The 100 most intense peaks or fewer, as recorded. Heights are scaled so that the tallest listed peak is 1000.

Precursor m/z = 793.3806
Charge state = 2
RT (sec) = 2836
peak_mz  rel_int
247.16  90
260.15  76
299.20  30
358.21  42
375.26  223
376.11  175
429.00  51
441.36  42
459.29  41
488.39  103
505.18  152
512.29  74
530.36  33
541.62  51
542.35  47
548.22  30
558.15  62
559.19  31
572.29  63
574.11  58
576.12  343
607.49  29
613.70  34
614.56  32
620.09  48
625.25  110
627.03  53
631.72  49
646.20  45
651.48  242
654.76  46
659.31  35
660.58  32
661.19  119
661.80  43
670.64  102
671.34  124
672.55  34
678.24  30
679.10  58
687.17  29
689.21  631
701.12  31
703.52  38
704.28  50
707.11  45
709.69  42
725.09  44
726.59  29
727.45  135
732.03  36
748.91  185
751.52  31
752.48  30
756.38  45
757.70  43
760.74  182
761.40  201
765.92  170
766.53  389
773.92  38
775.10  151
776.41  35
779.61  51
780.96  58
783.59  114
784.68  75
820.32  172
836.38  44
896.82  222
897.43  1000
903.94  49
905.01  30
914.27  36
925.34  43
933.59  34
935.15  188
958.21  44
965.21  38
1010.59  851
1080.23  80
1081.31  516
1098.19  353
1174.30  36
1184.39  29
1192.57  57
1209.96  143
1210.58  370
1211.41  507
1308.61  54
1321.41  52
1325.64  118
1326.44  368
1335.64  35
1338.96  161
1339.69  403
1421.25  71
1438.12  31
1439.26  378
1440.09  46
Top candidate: M[Oxidation]VEEAIMDYLDIK (99%)
PTMs: oxidation on M1 | Calculated monoisotopic mass: 1584.7415 Da | Mass error: +3.2 ppm | Share of listed intensity explained: 61% | Cleavages seen: 10 of 12 | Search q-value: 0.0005 | Protein's organism: Acetobacterium wieringae | Residues whose order the peaks leave open: M1-V2, I12-K13
Ions assigned:
mz,ion
247.16,b2
260.15,y2
375.26,y3
488.39,y4
505.18,b4
548.22,a5
558.15,b5-H2O
559.19,b5-H2O M+1
576.12,b5
651.48,y5
661.19,a6 or y11-H2O++
670.64,y11++
671.34,b6-H2O
689.21,b6
766.53,y6
820.32,b7
897.43,y7
935.15,b8
1010.59,y8
1080.23,b9-H2O
1081.31,y9
1098.19,b9
1192.57,y10-H2O
1210.58,y10
1211.41,b10
1308.61,b11-H2O
1326.44,b11
1339.69,y11

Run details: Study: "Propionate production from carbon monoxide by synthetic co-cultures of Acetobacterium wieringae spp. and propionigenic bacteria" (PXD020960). Species in the dataset: Acetobacterium wieringae and Anaerotignum neopropionicum DSM 3847. Recorded for this sample: strain: Acetobacterium wieringae strain JM + Anaerotignum neopropionicum DSM 3847; material: cell pellet; treatment: carbon monoxide with 20 mM acetate; medium: basal medium with 1 mM formate, 0.1 g/L yeast extract, 20 mM acetate, CO/N2/CO2 (50:30:20) headspace; time: day 15; extract: SDS lysate, in-gel trypsin digest; fraction: gel slice 3. The peptides result from digestion with trypsin. Mass spectrometer: LTQ Orbitrap. Fragmentation method: CID. Fragment m/z values are accurate only to about 0.5.